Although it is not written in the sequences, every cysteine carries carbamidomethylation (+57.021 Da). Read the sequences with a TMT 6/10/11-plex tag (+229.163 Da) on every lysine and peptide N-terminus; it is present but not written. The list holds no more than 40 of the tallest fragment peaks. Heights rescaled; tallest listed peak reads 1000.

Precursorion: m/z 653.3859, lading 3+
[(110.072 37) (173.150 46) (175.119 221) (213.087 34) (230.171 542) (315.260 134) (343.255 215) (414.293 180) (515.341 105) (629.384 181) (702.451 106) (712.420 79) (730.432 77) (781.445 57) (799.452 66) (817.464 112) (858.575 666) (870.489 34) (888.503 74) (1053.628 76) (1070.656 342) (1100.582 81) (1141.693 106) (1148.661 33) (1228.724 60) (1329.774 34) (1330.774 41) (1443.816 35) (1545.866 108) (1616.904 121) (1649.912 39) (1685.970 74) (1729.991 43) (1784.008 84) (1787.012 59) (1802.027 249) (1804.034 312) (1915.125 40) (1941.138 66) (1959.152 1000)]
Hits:
  LATNTSAPDLKNVR (confident, 99%)
Chemical formula: C79[13C]8H150N22[15N]2O26
Monoisotopic mass: 1957.1362 Da
Intensity explained: 59%
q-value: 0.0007
Precursor neutral mass: 1957.136 Da
Residues the ladder does not order: P8-D9, L10-V13
Peaks accounted for: 175.12 y1; 213.09 int PD; 230.17 tag ion; 315.26 a1; 343.26 b1; 414.29 b2; 515.34 b3; 629.38 b4; 712.42 b5-H2O; 730.43 b5; 799.45 b6-H2O; 817.46 b6; 858.58 y5; 870.49 b7-H2O; 888.50 b7; 1053.63 y7-NH3; 1070.66 y7; 1100.58 b9; 1141.69 y8; 1228.72 y9; 1329.77 y10; 1330.77 y10 M+1; 1443.82 y11

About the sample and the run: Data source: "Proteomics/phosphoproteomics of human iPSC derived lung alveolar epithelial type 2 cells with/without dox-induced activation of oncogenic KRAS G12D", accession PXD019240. Material from Homo sapiens was analysed. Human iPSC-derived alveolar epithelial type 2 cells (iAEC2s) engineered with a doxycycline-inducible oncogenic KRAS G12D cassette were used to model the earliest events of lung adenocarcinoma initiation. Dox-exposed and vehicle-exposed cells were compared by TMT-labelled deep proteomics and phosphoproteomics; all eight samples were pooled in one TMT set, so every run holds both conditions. Conditions of this sample: strain: iPSC line with NKX2-1 GFP and SFTPC tdTomato reporters; material: iPSC-derived alveolar epithelial type 2 cells; genotype: doxycycline-inducible KRAS G12D in AAVS1; extract: whole proteome; tmt mix: doxycycline vs vehicle. Digestion of the proteins employed trypsin. Measured on Q Exactive HF-X. Peaks come from MaxQuant's processed lists, in which most multiply charged fragments are given as 1+.